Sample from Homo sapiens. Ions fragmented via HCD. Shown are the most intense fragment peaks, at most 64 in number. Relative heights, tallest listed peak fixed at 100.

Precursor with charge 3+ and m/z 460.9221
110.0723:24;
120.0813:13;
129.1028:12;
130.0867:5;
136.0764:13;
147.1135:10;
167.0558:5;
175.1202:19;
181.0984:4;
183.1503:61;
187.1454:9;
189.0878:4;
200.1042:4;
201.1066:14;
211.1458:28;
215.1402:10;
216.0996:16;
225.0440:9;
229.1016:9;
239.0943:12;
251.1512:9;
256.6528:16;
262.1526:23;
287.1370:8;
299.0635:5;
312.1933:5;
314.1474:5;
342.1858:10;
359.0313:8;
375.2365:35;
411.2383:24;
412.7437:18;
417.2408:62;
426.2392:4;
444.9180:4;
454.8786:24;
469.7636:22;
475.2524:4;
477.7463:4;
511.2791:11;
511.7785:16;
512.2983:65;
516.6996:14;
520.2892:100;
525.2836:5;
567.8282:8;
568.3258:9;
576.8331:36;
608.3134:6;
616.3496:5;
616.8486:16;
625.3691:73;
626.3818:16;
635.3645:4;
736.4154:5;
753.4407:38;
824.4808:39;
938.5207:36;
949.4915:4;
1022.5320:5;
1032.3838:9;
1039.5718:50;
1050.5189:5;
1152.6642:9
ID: MPLTNAQLHLSR
Confidence in the match: 99%
Elemental formula: C59H101N19O17S | Calculated mass: 1379.7344 Da | Cleavages seen: 10 of 11 | Organism: Homo sapiens | Order not fixed by the main ion series: Q7-L8
Fragment assignments: 110.07 immonium H | 175.12 y1 | 183.15 int. PL-CO | 187.15 int. LT-CO | 200.10 int. AQ | 201.11 a2 | 211.15 int. PL | 215.14 int. LT | 216.10 int. TN | 229.10 b2 | 251.15 int. LH | 256.65 y4^2 | 262.15 y2 | 287.14 int. TNA | 312.19 int. PLT | 314.15 int. NAQ | 342.19 b3 | 375.24 y3 | 412.74 y7^2 | 417.24 y11^3 | 426.24 int. PLTN | 469.76 y8^2 | 511.28 y9-H2O^2 | 511.78 y9-NH3^2 | 512.30 y4 | 520.29 y9^2 | 567.83 y10-H2O^2 | 568.33 y10-NH3^2 | 576.83 y10^2 | 616.35 y11-H2O^2 | 616.85 y11-NH3^2 | 736.42 y6-NH3 | 753.44 y6 | 824.48 y7 | 938.52 y8 | 1022.53 y9-NH3 | 1039.57 y9 | 1152.66 y10